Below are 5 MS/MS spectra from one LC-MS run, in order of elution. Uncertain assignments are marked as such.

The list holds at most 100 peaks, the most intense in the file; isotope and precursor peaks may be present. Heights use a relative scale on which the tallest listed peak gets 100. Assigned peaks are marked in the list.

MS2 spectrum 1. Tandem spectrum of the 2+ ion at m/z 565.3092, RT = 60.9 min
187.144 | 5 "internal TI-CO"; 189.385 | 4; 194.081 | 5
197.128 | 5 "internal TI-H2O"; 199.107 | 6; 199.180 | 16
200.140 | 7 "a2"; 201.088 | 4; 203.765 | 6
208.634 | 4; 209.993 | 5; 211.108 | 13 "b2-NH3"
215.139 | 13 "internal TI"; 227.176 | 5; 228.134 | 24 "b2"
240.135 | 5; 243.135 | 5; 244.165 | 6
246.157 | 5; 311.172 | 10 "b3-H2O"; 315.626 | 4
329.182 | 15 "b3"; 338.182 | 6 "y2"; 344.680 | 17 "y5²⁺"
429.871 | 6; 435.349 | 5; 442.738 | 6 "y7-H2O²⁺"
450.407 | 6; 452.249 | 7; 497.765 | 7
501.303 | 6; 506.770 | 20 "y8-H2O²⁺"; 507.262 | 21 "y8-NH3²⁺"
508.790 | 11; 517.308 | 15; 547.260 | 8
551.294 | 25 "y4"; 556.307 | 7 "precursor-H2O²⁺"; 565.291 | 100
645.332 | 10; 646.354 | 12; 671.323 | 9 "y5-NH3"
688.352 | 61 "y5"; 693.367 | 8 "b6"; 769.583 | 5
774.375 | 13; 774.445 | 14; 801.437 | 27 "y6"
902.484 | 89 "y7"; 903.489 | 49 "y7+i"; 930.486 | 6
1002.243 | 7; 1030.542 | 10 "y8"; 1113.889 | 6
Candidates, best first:
#1 VQTIHNVYR | 99%
Precursor error: -0.1 ppm | Intensity explained: 58%

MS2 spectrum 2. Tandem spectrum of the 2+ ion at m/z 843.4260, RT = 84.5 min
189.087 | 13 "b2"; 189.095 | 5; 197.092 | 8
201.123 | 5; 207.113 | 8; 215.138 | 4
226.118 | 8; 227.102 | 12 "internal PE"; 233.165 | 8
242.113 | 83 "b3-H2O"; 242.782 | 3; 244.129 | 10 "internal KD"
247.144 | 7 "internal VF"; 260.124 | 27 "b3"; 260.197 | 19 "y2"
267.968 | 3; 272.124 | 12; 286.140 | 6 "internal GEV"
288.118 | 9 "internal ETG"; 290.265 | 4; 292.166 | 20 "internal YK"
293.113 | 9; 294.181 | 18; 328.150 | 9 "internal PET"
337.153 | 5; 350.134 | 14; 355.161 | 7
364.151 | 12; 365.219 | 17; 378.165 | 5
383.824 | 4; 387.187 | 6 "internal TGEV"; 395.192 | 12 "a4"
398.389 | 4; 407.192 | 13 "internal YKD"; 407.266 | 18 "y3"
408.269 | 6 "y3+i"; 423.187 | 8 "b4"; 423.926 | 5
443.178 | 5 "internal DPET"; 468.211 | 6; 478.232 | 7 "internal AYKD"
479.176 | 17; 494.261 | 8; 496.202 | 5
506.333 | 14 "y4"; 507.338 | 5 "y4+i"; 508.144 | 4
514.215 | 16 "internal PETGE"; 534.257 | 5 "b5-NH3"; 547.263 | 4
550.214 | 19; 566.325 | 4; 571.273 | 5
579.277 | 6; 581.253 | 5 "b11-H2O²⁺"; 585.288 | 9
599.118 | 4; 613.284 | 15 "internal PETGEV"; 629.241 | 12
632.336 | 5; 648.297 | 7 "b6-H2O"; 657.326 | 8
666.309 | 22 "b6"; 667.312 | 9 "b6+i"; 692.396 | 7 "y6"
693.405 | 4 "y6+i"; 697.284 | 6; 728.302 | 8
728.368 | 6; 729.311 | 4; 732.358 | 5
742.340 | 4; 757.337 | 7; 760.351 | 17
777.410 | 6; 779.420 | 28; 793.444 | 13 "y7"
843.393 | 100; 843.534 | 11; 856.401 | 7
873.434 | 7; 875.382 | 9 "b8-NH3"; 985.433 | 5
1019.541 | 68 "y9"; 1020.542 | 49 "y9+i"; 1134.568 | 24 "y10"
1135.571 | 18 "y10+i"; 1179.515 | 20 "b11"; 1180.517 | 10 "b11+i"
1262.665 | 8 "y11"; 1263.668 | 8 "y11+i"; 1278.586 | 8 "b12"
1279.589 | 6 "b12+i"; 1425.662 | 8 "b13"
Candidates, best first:
#1 STAYKDPETGEVFIK with an M+1 precursor | 99%
Intensity explained: 56%

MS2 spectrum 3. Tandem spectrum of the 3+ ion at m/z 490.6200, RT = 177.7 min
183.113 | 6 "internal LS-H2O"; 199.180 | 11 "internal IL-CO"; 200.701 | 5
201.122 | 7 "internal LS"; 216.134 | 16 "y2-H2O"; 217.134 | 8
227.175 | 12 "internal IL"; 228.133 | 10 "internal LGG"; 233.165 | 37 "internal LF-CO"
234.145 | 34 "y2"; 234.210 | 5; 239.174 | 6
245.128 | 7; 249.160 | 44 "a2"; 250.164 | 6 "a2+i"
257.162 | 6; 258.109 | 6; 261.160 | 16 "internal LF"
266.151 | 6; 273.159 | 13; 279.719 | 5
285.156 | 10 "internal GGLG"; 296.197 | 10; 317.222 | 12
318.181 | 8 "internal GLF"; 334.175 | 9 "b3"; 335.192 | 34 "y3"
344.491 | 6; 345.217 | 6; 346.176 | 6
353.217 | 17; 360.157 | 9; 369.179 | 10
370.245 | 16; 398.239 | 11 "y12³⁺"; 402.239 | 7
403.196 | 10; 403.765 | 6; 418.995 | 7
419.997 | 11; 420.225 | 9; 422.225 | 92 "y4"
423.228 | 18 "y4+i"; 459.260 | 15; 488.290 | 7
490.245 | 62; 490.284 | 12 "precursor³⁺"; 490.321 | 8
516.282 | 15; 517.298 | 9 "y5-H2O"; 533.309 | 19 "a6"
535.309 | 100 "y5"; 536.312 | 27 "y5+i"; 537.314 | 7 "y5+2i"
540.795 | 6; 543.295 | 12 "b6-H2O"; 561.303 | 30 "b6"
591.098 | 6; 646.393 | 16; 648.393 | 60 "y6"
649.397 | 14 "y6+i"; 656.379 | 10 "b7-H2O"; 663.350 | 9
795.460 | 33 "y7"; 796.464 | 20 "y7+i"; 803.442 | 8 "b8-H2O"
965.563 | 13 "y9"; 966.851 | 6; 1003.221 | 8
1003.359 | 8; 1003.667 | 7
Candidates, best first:
#1 YLGGLGLFILSTSK with an M+1 precursor | 99%
Intensity explained: 66%

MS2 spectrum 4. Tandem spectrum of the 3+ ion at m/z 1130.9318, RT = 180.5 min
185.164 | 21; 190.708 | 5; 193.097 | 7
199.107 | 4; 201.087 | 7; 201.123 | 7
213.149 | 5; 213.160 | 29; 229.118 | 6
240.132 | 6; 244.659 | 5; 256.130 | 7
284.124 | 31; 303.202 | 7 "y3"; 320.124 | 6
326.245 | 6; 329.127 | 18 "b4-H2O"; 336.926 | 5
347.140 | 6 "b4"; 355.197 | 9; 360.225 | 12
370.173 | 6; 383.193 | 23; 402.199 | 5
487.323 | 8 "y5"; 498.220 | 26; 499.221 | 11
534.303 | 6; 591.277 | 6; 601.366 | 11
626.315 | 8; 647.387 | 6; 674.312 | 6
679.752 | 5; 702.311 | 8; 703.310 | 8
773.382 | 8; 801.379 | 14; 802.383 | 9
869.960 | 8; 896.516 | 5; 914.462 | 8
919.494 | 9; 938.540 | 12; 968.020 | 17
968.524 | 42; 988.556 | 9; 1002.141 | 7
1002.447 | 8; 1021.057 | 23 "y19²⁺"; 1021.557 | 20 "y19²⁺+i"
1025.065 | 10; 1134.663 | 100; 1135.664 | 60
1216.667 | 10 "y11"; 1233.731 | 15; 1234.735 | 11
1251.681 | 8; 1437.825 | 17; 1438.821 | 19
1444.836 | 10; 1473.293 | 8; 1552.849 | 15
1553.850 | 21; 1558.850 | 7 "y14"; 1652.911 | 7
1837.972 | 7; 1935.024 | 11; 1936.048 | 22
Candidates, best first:
#1 GGMTVSLSGVEAFLPGSQIDVKPVRDFDALVGK with an M+1 precursor | 60%

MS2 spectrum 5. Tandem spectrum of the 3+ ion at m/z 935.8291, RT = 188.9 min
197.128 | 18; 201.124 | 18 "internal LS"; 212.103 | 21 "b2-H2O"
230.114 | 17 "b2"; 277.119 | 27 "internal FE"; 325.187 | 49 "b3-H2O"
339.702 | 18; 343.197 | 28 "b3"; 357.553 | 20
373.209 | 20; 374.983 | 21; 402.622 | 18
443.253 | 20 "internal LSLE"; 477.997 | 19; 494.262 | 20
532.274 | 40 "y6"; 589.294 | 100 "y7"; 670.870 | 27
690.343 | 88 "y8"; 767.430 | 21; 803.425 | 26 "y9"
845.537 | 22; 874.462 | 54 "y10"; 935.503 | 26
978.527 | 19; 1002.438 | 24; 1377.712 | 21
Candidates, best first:
#1 QTILPNLSLEIFEGEFVAITGPSGSGK with an M+1 precursor | 90%
Intensity explained: 61%

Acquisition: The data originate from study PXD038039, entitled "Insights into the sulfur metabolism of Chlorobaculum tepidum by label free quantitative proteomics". The sample was taken from Chlorobaculum tepidum TLS. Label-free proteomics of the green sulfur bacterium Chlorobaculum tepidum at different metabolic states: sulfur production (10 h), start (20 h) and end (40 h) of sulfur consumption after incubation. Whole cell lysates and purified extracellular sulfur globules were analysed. Enzyme used for proteolysis: trypsin. Precursor fragmentation: HCD.